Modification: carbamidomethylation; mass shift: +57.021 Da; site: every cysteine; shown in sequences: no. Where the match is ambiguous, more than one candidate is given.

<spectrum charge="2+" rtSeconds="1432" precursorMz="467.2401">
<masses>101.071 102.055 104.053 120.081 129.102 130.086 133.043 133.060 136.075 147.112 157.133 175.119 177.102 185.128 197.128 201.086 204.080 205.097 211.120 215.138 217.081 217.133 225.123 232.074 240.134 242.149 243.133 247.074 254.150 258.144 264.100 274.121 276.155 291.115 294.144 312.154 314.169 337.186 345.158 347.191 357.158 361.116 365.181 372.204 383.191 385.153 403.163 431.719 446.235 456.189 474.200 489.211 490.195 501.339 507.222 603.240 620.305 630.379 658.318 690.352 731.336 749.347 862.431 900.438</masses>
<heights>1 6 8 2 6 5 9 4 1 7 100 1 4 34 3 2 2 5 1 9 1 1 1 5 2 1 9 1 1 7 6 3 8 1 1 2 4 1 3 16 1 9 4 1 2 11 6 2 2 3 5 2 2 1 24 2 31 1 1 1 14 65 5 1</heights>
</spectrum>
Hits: {"ALELCAEK": "99%"}
Chemical formula: C39H68N10O14S; Theoretical neutral mass: 932.4637 Da; Precursor error: +2.1 ppm; Intensity explained: 85%; Bonds covered: 7 of 7; Measured neutral mass: 932.466 Da; Order taken from the database: none
What each peak is:
102.055: imm E
129.102: y1-H2O
130.086: y1-NH3
133.043: imm C(cam)
147.112: y1
157.133: a2
185.128: b2
201.086: AE internal
204.080: CA-CO internal
215.138: LE-CO internal
225.123: LE-H2O internal
232.074: CA internal
243.133: LE internal
258.144: y2-H2O
274.121: LC internal
276.155: y2
314.169: b3
345.158: LCA internal
347.191: y3
361.116: CAE internal
385.153: ELC-H2O internal
403.163: ELC internal
431.719: y7^2
474.200: ELCA internal
489.211: y4-H2O
490.195: y4-NH3
507.222: y4
620.305: y5
658.318: b6
731.336: y6-H2O
749.347: y6
862.431: y7

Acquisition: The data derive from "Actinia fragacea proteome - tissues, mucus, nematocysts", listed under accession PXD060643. The sample is from Actinia fragacea. Sample details: extract: SDT buffer protein extract, trypsin digest. Protease for the digest: trypsin. The spectra were recorded on Q Exactive HF.